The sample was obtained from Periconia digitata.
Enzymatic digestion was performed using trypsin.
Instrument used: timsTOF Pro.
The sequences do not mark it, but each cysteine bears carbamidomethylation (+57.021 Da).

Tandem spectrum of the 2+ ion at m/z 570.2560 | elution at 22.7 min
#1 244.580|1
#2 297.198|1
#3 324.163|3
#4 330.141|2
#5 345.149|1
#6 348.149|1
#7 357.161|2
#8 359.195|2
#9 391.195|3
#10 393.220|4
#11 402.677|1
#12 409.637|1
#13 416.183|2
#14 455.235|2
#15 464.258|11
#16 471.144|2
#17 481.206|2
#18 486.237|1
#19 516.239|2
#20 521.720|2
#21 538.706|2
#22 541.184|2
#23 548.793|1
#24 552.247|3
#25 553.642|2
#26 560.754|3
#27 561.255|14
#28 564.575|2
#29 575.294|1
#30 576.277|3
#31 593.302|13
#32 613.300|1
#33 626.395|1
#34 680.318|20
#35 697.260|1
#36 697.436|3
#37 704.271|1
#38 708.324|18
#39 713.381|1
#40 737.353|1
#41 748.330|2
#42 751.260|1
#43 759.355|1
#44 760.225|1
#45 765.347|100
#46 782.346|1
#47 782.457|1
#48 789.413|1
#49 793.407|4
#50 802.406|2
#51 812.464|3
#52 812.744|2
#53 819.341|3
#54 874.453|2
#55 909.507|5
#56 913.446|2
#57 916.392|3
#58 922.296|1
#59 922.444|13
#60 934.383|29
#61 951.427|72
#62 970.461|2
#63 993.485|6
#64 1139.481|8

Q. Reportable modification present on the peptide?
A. No modifications to list.

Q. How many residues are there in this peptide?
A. Number of residues: 10.

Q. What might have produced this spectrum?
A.
1) STWGDEAAFR	0.99

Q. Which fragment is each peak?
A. y3 (393.220), y4 (464.258), precursor-H2O^2 (561.255), y5-H2O (575.294), y5-NH3 (576.277), y5 (593.302), y6 (708.324), y7-NH3 (748.330), y7 (765.347), y8-NH3 (934.383), y8 (951.427)

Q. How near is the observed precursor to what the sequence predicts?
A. m/z calculated: 570.2594. Resulting error: -6.0 ppm.

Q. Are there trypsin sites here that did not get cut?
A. No missed cleavages.

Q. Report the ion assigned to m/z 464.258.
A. That's y4 at m/z 464.258, in other words the last 4 residues (AAFR), charge 1+.

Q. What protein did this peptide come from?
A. Superoxide dismutase (PDIGIT_LOCUS9213, A0A9W4UK25), residues 139 to 148.